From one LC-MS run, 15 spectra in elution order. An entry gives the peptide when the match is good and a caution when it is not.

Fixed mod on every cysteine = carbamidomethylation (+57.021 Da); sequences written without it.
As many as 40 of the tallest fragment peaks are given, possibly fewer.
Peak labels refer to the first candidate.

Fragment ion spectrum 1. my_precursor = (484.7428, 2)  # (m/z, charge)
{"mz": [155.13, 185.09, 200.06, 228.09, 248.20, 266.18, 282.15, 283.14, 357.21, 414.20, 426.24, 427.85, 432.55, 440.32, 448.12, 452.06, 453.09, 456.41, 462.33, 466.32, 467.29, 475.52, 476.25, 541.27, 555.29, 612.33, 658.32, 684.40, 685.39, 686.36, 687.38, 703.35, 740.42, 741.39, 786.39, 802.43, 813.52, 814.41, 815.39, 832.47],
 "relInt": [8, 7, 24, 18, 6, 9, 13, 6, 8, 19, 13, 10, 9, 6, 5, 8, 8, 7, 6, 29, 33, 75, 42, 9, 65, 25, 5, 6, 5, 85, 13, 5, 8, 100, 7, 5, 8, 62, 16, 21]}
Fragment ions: y1 (155.13); y2-NH3 (266.18); y3 (414.20); b4 (426.24); p-H2O²⁺ (475.52); b5 (555.29); a6 (658.32); b6 (686.36); b6 13C (687.38); a7 (786.39); y7 (802.43); b7 (814.41); b7 13C (815.39)
Sequence: R[Label:13C(6)15N(4)]GMAEMQK[Label:13C(6)15N(2)] - very strong, 99%
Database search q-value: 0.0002

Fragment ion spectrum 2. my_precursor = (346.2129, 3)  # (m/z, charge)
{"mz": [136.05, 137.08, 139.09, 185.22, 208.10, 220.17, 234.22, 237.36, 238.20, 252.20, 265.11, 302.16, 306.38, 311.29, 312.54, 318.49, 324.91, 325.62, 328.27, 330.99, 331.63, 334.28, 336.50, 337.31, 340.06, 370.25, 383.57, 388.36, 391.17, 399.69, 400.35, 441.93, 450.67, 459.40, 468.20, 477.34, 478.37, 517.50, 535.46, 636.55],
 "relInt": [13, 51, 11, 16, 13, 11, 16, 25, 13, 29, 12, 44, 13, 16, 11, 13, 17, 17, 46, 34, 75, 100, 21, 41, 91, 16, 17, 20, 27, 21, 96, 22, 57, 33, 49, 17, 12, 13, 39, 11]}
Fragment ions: Imm-Y (136.05); y1-H2O (137.08); b2-H2O (220.17); y2-H2O (234.22); y2 (252.20); b5²⁺ (325.62); y3-H2O (370.25); y3 (388.36); y6²⁺ (400.35); b7²⁺ (441.93); y7²⁺ (468.20); y4 (535.46); y5 (636.55)
Sequence: TK[Label:13C(6)15N(2)]YTFK[Label:13C(6)15N(2)]PK[Label:13C(6)15N(2)] - very strong, 99%
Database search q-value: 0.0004

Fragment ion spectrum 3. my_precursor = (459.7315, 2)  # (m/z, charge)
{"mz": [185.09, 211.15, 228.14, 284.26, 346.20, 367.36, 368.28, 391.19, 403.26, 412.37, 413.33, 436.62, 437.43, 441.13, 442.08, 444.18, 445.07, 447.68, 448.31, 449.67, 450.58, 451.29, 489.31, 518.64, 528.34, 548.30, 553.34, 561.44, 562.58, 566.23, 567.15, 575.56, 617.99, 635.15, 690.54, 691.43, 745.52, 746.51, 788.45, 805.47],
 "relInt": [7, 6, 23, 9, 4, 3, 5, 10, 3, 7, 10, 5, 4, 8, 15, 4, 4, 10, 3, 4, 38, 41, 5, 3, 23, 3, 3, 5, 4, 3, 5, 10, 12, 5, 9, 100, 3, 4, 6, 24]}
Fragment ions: y1 (185.09); b2-NH3 (211.15); b2 (228.14); y2 (284.26); y5²⁺ (346.20); b3 (391.19); y6²⁺ (403.26); y3 (413.33); p-H2O²⁺ (450.58); b4-NH3 (489.31); y4 (528.34); y5 (691.43); y6-NH3 (788.45); y6 (805.47)
Sequence: INYDEVR[Label:13C(6)15N(4)] - very strong, 99%
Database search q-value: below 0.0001

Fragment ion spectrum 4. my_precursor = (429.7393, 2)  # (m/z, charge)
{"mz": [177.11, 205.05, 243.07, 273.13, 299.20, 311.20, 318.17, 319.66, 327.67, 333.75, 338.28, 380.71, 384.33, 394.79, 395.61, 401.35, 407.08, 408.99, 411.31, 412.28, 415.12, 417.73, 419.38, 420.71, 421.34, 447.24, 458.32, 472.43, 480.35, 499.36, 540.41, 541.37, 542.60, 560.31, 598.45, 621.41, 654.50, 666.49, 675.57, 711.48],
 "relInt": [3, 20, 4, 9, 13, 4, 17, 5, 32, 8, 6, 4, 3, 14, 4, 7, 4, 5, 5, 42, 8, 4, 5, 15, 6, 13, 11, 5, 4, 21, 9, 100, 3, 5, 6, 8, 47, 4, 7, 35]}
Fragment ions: a2 (177.11); b2 (205.05); y2 (299.20); b3 (318.17); y5²⁺ (327.67); y3 (412.28); p-H2O²⁺ (420.71); b4 (447.24); y4 (541.37); b5 (560.31); y5 (654.50); y6 (711.48)
Sequence: FGIELNR[Label:13C(6)15N(4)] - very strong, 99%
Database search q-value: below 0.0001

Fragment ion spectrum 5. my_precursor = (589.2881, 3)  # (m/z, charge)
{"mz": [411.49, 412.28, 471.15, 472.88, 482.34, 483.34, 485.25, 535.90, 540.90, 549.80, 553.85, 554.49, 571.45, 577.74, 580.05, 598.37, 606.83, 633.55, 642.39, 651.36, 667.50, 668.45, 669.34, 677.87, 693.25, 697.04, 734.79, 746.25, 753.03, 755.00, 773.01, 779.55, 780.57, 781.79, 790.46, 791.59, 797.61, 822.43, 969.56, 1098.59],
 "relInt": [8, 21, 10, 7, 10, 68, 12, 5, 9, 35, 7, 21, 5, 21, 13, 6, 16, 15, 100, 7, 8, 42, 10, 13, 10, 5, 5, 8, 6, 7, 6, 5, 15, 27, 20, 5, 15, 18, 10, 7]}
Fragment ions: y3 (412.28); y8²⁺ (472.88); y4 (483.34); b9²⁺ (485.25); b10-H2O²⁺ (540.90); b10²⁺ (549.80); y5 (554.49); b11²⁺ (606.83); b12-H2O²⁺ (633.55); b12²⁺ (642.39); y6-NH3 (651.36); y6 (668.45); y6 13C (669.34); b13²⁺ (677.87); b7 (693.25); b14²⁺ (734.79); y13²⁺ (755.00); y7-H2O (779.55); y14²⁺ (790.46); y7 (797.61); b8 (822.43); b9 (969.56); b10 (1098.59)
Sequence: DAAVHAQEFENAANLR[Label:13C(6)15N(4)] - very strong, 99%
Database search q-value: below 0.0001

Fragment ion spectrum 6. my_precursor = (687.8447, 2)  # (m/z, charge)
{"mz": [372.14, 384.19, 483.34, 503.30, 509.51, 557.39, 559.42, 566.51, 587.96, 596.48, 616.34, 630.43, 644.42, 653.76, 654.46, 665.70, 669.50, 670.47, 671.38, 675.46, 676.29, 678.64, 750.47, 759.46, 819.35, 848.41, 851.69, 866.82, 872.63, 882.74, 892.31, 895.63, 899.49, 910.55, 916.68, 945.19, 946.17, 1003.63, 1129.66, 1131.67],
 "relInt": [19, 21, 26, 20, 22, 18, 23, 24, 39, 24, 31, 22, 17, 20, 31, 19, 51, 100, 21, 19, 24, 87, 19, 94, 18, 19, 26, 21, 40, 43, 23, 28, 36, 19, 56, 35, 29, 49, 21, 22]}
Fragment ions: b3 (372.14); y3 (384.19); y4 (483.34); b4 (503.30); y9-H2O²⁺ (557.39); y9²⁺ (566.51); y5 (596.48); b5 (616.34); p-H2O²⁺ (678.64); y6 (759.46); y7 (872.63); y8 (1003.63); y9 (1131.67)
Sequence: NEQMIYIVNDK[Label:13C(6)15N(2)] - very strong, 99%
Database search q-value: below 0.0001

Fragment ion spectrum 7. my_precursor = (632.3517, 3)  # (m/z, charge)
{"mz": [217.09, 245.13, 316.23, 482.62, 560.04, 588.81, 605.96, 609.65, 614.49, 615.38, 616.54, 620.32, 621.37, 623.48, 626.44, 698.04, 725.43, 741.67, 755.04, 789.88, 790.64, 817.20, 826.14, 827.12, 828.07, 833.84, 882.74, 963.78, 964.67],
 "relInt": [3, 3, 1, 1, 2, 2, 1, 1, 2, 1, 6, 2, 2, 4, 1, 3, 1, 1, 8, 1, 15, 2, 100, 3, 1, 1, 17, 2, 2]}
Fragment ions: a2 (217.09); b2 (245.13); y11²⁺ (560.04); y17³⁺ (588.81); y12²⁺ (616.54); y13²⁺ (698.04); y14²⁺ (755.04); y15²⁺ (790.64); y16²⁺ (826.14); y17²⁺ (882.74)
Sequence: MLAANYLSGAQNTLVGK[Label:13C(6)15N(2)]K[Label:13C(6)15N(2)] - strong, 90%
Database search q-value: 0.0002

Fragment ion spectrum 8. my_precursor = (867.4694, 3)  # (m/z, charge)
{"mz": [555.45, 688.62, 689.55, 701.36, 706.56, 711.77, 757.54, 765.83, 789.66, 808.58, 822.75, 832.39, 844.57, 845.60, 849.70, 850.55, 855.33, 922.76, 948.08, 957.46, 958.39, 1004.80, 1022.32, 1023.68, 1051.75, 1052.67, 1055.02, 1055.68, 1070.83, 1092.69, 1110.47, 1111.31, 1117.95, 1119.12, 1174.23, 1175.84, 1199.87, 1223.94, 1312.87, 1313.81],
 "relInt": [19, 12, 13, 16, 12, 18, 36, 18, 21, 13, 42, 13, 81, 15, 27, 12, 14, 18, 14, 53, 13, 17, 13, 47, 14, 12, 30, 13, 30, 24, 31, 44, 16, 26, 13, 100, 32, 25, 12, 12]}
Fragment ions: y5 (555.45); b6-H2O (688.62); b6-NH3 (689.55); b12²⁺ (701.36); b6 (706.56); y7 (757.54); y14²⁺ (789.66); b14²⁺ (822.75); y8 (844.57); y8 13C (845.60); b16²⁺ (922.76); y17²⁺ (948.08); y9 or b17-H2O²⁺ (957.46); y18²⁺ (1004.80); b9 or b18²⁺ (1023.68); y19²⁺ (1055.02); y10 (1070.83); b20²⁺ (1117.95); y20²⁺ (1119.12); b21²⁺ (1174.23); y21²⁺ (1175.84); y11 (1199.87); b22²⁺ (1223.94); y12 (1312.87); y12 13C (1313.81)
Sequence: NK[Label:13C(6)15N(2)]LQTLSDDEK[Label:13C(6)15N(2)]LELLSSDGMLVK[Label:13C(6)15N(2)] - very strong, 99%
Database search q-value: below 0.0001

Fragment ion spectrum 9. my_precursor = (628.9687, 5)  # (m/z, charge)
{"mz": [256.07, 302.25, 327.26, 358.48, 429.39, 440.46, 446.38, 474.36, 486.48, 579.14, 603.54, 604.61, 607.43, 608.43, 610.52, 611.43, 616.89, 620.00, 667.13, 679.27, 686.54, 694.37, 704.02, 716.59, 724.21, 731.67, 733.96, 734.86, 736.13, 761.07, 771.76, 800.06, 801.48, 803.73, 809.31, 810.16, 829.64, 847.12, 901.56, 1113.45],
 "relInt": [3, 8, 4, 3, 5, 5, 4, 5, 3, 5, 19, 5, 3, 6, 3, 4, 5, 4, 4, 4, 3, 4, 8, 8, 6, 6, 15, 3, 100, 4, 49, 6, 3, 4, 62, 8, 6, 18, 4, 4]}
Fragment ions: a3 (302.25); b4 (429.39); y4 (440.46); y5 (603.54); y5 13C (604.61); y6 (716.59); b19³⁺ (733.96); b20³⁺ (771.76); b21³⁺ (809.31); y7 (829.64); b22³⁺ (847.12)
Sequence: TVEVLK[Label:13C(6)15N(2)]QDQNK[Label:13C(6)15N(2)]PLPVEHQVLIIYALTK[Label:13C(6)15N(2)] - strong, 85%
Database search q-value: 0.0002

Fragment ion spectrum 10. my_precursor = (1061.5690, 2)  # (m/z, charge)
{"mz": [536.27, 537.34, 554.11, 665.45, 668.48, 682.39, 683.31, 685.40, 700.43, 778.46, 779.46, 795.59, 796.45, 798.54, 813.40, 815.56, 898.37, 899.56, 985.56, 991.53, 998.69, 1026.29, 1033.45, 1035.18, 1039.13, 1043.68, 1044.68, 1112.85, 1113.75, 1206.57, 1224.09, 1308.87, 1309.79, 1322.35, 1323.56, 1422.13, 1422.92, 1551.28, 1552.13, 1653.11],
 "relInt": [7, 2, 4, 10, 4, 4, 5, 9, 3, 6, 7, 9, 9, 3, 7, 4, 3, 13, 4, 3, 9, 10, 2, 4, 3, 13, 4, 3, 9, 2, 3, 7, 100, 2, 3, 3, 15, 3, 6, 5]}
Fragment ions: y6-NH3 (668.48); b6-H2O (682.39); b6-NH3 (683.31); y6 (685.40); b6 (700.43); b7-H2O (795.59); y7 (798.54); b7 (813.40); y8 (899.56); b9-H2O (991.53); y9 (998.69); y10 (1113.75); b11-NH3 (1206.57); y12 (1309.79); y13 (1422.92); y14 (1552.13); y15 (1653.11)
Sequence: QNINTELPVDVTICSGLIK[Label:13C(6)15N(2)] - very strong, 99%
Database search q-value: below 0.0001

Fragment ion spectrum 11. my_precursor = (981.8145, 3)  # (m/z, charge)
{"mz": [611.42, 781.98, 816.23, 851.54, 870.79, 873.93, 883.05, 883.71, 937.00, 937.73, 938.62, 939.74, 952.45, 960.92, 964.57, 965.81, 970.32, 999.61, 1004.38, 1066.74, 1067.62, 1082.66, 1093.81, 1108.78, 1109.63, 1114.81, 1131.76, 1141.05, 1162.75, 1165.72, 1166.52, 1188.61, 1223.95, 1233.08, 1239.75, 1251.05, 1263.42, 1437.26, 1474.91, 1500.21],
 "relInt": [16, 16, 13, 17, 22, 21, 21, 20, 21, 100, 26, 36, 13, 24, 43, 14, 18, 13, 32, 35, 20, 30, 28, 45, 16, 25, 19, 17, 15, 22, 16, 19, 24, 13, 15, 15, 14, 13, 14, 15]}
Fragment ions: nothing assigned
Sequence: no confident match

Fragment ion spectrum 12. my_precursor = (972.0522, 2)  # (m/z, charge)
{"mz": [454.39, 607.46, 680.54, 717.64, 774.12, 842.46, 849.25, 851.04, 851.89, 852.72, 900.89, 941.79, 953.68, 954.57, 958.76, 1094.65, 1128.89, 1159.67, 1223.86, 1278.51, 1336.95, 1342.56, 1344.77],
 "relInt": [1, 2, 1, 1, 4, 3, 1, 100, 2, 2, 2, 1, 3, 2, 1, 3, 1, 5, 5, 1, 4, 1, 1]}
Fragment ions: y4 (454.39); y6 (680.54); y14²⁺ (774.12); y16²⁺ (851.04); y10 (1094.65); y11 (1223.86); y12 (1336.95)
Sequence: ELPGPIIENQTALIDALK[Label:13C(6)15N(2)] - strong, 90%
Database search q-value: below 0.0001

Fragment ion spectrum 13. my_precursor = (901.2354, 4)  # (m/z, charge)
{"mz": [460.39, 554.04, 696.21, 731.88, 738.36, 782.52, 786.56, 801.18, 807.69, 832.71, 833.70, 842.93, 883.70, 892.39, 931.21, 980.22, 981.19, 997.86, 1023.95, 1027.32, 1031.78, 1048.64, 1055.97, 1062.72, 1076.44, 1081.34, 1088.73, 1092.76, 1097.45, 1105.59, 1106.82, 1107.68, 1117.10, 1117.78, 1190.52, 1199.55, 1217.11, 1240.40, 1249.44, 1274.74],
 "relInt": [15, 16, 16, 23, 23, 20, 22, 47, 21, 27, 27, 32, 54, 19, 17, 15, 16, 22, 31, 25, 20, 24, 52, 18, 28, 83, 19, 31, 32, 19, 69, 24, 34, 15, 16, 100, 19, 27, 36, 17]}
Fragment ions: nothing assigned
Sequence: unknown

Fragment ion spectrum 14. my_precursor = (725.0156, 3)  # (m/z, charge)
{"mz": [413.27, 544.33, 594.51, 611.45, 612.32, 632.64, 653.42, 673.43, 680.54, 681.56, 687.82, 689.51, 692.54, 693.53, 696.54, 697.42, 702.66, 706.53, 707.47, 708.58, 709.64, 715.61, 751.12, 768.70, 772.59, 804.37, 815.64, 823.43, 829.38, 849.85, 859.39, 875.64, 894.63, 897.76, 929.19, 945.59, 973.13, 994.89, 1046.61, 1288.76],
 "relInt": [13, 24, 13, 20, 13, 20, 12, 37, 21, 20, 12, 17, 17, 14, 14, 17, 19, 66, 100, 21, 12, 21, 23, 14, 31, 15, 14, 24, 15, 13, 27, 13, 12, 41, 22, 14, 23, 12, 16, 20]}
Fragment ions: y3 (413.27); y4 (544.33); y5 (673.43); b12-H2O²⁺ (692.54); b13²⁺ (751.12); y6 (772.59); b7 (804.37); b14²⁺ (815.64); b16²⁺ (945.59); b9 (1046.61); b11 (1288.76)
Sequence: VDMVDDEELLELVEMEVR[Label:13C(6)15N(4)] - strong, 90%
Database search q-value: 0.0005

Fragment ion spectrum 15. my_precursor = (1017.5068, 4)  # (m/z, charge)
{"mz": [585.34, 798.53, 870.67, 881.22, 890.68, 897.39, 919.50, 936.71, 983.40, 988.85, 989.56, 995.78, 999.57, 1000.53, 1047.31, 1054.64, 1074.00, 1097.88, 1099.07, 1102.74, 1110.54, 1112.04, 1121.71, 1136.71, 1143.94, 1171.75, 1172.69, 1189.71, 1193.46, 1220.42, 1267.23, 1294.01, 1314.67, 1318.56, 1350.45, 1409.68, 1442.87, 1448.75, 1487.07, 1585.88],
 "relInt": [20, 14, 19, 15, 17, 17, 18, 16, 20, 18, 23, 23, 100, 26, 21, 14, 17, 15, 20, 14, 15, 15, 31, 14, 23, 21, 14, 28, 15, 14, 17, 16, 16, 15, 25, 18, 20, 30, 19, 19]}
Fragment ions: nothing assigned
Sequence: no peptide assigned

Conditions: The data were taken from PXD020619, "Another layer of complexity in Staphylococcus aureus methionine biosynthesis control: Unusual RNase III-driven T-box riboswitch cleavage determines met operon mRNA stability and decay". In terms of species, the sample is from Staphylococcus aureus subsp. aureus str. Newman. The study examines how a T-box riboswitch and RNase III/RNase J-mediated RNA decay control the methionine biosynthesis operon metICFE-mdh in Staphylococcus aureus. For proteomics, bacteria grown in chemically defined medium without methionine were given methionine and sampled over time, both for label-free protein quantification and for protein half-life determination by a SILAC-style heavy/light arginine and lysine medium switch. Digestion: trypsin. Fragmented by CID. The fragment scans are low resolution (about ±0.5 m/z).